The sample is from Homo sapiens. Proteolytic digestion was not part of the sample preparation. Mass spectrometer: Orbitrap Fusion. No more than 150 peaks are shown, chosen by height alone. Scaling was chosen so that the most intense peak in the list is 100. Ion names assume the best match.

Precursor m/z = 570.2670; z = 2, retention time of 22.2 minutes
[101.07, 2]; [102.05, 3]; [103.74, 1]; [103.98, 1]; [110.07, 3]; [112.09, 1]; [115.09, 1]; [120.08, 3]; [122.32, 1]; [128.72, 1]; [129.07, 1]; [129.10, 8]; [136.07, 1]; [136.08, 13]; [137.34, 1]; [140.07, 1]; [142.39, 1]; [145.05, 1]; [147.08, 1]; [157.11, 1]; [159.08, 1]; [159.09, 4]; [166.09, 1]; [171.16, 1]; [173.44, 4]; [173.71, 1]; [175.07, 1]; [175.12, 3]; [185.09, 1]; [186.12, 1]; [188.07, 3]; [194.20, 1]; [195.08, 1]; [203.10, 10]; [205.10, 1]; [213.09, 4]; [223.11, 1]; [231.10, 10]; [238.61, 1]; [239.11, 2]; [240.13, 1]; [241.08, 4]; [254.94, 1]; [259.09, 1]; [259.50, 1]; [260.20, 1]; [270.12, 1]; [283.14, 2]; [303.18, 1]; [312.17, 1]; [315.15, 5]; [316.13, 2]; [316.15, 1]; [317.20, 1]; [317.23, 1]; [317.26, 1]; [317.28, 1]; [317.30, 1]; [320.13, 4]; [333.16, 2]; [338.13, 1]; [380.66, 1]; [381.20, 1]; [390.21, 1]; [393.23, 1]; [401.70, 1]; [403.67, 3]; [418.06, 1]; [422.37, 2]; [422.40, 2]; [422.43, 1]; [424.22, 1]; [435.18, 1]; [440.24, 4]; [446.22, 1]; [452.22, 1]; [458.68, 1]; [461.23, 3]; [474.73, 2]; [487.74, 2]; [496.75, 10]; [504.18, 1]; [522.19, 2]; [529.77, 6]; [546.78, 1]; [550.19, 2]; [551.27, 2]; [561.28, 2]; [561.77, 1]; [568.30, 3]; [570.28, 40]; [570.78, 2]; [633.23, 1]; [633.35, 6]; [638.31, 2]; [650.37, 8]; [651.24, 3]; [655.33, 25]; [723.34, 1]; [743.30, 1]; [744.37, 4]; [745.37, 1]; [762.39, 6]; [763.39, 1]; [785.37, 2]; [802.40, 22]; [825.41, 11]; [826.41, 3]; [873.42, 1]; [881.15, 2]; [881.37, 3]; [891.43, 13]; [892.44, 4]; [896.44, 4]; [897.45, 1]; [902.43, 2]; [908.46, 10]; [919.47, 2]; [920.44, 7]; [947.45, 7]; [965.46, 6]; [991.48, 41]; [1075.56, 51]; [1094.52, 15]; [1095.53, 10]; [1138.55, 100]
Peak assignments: [(101.07, "imm Q"), (110.07, "imm H"), (112.09, "imm R-NH3"), (120.08, "imm F"), (136.08, "imm Y"), (147.08, "a2"), (157.11, "y1-H2O"), (175.07, "b2"), (175.12, "y1"), (303.18, "y2"), (320.13, "b3-H2O"), (338.13, "b3"), (401.70, "y6^2+"), (440.24, "y3"), (551.27, "y4-NH3"), (568.30, "y4"), (655.33, "y5"), (785.37, "y6-NH3"), (802.40, "y6"), (947.45, "y7-H2O"), (965.46, "y7")]
Best candidate: SSYFSQHQR
Reliability: very strong
Formula: C49H70N16O16
Monoisotopic mass: 1138.5156 Da
Source protein: Zinc finger protein 829 (ZNF829, Q3KNS6)
Protein positions: 224-232
Organism: Homo sapiens
Precursor neutral mass: 1138.519 Da